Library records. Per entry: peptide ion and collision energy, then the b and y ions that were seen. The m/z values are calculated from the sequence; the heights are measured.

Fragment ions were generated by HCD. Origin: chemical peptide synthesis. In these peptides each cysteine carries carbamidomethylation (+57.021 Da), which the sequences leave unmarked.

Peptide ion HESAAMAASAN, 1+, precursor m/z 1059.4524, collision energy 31
267.109	61	b2
354.141	17	b3
425.178	32	b4
496.215	93	b5
627.255	78	b6
698.293	100	b7
769.330	78	b8
856.362	45	b9
927.399	30	b10

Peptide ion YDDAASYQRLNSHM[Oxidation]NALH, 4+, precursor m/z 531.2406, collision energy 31
156.077	100	y1
269.161	7	y2
279.098	24	b2
340.198	2	y3
369.671	4	y6++
394.124	13	b3
413.187	2	y7++
454.241	5	y4
465.162	1	b4
500.577	2	y12+++
526.751	3	y9++
529.588	12	y13+++
553.267	22	y14+++
576.946	17	y15+++
601.276	7	y5
604.801	3	y10++
615.288	26	y16+++
653.631	20	y17+++
668.831	6	y11++
738.335	3	y6
750.362	12	y12++
793.878	30	y13++
829.397	21	y14++
864.915	5	y15++

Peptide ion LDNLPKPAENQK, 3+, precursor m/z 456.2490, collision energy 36
147.113	9	y1
229.118	18	b2
275.171	2	y2
343.161	14	b3
343.677	9	y6++
389.214	11	y3
407.725	7	y7++
456.245	10	b4
512.793	3	y9++
518.257	9	y4
589.294	11	y5
627.328	5	y11++
686.347	100	y6
814.442	13	y7
911.495	31	y8

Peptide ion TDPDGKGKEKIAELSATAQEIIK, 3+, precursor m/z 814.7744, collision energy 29
147.113	22	y1
217.082	27	b2
260.197	22	y2
373.281	9	y3
429.162	2	b4
486.183	4	b5
502.324	9	y4
528.770	7	b10++
585.312	18	b11++
620.830	20	b12++
630.382	11	y5
685.352	35	b13++
741.894	56	b14++
757.943	4	y14++
785.410	24	b15++
802.467	44	y7
820.928	25	b16++
822.464	5	y15++
871.452	9	b17++
873.504	45	y8
886.512	4	y16++
906.971	9	b18++
915.023	22	y17++
960.536	100	y9
971.000	7	b19++
979.070	4	y18++
1007.581	15	y19++
1035.521	20	b20++
1065.094	5	y20++
1073.620	36	y10
1092.063	11	b21++
1113.621	27	y21++
1169.616	4	b11
1202.663	20	y11
1273.700	27	y12
1386.784	7	y13

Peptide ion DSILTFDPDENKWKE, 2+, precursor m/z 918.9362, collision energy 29
148.060	1	y1
203.066	12	b2
276.155	24	y2
316.150	77	b3
429.234	34	b4
462.235	13	y3
523.251	13	y8++
530.282	21	b5
580.765	5	y9++
590.330	13	y4
654.299	6	y10++
677.350	3	b6
704.373	10	y5
704.823	14	y11++
761.365	20	y12++
792.377	5	b7
817.907	5	y13++
833.415	12	y6
845.410	1	b14++
861.423	5	y14++
948.442	3	y7
1045.495	100	y8
1133.500	6	b10
1160.522	31	y9
1247.543	1	b11
1307.590	22	y10
1408.638	13	y11

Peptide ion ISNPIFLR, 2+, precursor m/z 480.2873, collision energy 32
175.119	10	y1
201.123	12	b2
288.203	6	y2
315.166	2	b3
323.208	29	y5++
380.229	3	y6++
412.219	2	b4
435.271	20	y3
548.355	12	y4
645.408	100	y5
759.451	39	y6
846.483	54	y7

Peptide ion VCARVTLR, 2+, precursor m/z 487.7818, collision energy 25
175.119	100	y1
260.106	29	b2
288.203	10	y2
358.232	26	y6++
389.251	10	y3
438.248	5	y7++
487.245	28	b4
586.313	7	b5
687.361	13	b6
715.457	6	y6
800.445	83	b7